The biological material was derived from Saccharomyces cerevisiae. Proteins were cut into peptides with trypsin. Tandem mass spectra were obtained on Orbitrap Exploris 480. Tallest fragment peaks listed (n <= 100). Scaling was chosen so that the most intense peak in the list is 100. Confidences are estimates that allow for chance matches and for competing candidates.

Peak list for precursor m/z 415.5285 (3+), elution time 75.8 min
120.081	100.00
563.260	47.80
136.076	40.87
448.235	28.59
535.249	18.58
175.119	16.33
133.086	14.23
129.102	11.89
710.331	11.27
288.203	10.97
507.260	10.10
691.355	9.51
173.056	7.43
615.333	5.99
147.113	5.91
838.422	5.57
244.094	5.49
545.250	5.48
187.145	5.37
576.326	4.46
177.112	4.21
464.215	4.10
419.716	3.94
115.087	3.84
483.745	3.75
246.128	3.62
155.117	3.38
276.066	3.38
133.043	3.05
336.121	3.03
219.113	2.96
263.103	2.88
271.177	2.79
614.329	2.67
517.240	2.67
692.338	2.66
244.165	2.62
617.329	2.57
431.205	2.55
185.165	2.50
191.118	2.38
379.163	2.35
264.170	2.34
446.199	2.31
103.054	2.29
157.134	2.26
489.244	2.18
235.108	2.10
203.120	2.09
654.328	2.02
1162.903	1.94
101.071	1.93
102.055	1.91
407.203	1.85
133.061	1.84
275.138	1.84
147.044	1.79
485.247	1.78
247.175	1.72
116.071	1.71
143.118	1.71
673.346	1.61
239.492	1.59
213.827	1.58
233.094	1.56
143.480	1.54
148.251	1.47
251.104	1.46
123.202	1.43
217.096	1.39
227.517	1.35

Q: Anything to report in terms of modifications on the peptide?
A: Yes, it has carbamidomethylation on C8.

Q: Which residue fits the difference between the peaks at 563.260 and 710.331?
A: Observed difference: 147.071. Matching residue: phenylalanine (F). Residue mass: 147.068.

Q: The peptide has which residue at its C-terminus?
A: Arginine, symbol R.

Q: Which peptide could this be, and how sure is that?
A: KYDGAFDC(+57.02)LR
Probability: 99%
Other possibilities: -

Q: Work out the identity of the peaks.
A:
120.08	F immonium
133.04	C(cam) immonium
136.08	Y immonium
173.06	int. DG
175.12	y1
191.12	int. AF-CO
219.11	int. AF
235.11	int. FD-CO
244.09	int. DGA
263.10	int. FD
264.17	a2
271.18	y2-NH3
275.14	b2-NH3
276.07	int. DC(+57.02)
288.20	y2
336.12	int. YDG
431.21	y3-NH3
446.20	b4-H2O
448.24	y3
464.22	b4
507.26	a5
517.24	b5-H2O
535.25	b5
545.25	y4-H2O
563.26	y4
710.33	y5

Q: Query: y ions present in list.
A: y1, y2, y3, y4 and y5.

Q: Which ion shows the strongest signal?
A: That peak, m/z 120.081, is F immonium: the immonium ion of phenylalanine.

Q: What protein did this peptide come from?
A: ADP,ATP carrier protein 2 (PET9, P18239), residues 264 to 273.